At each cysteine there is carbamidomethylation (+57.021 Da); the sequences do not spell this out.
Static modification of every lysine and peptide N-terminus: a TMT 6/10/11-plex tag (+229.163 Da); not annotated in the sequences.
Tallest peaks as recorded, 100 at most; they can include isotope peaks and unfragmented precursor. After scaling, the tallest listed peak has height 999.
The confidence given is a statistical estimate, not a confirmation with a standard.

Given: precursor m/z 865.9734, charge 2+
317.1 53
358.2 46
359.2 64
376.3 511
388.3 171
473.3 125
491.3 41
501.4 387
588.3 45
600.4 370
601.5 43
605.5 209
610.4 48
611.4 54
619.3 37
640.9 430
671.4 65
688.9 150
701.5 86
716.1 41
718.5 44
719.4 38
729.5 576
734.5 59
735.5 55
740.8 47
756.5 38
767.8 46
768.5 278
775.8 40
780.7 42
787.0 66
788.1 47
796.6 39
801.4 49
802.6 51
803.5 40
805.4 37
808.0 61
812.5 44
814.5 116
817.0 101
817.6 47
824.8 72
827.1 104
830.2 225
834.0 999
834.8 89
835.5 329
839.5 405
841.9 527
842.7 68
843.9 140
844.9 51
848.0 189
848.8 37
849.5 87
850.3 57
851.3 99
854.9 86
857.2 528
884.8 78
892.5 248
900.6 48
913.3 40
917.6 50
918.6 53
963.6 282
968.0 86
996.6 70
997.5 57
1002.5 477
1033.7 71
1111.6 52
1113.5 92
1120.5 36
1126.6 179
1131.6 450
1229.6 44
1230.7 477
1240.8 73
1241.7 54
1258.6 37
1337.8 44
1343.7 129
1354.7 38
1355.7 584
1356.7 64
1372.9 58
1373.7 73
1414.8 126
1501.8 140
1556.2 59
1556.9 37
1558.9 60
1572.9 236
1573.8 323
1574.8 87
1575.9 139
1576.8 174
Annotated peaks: y1+ (376.3), y2+ (491.3), y3+ (605.5), y4+ (768.5), y5+ (839.5), y6+ (1002.5), y7+ (1131.6), y8+ (1230.7), y9+ (1343.7), y10+ (1414.8), b1+ (317.1), b2+ (388.3), b3+ (501.4), b4+ (600.4), b5+ (729.5), b6+ (892.5), b7+ (963.6), b8+ (1126.6), b9+ (1240.8), b10+ (1355.7), y1-H2O+ (358.2), y1-NH3+ (359.2), y3-NH3+ (588.3), y7-H2O+ (1113.5), b10-H2O+ (1337.8), a5+ (701.5), a3+ or y2-H2O+ (473.3), p-H2O++ (857.2), b4+ isotope (601.5), b9+ isotope (1241.7), b10+ isotope (1356.7)
ID: SAIVEYAYNDK (secure)
Mods: only the fixed ones
Theoretical neutral mass: 1729.9292 Da
Share of listed intensity explained: 50%
Taxon: Homo sapiens
Precursor neutral mass: 1729.932 Da
Peptide ends: one end was not made by the enzyme
Order not shown by the fragments: none

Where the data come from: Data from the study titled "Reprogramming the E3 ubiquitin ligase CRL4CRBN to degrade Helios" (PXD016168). Sample organism: Homo sapiens. Sample details: run type: fraction series; strain: Jurkat; material: cells; health: T-cell acute lymphoblastic leukemia cell line; time: 4 hours; tmt channels: vehicle (DMSO) x3, ALV1 1 µM, ALV2 1 µM; fraction: 8. The digesting enzyme was trypsin. Which instrument and fragmentation? Orbitrap Fusion Lumos and CID. MS2 resolution: low (0.5 m/z tolerance).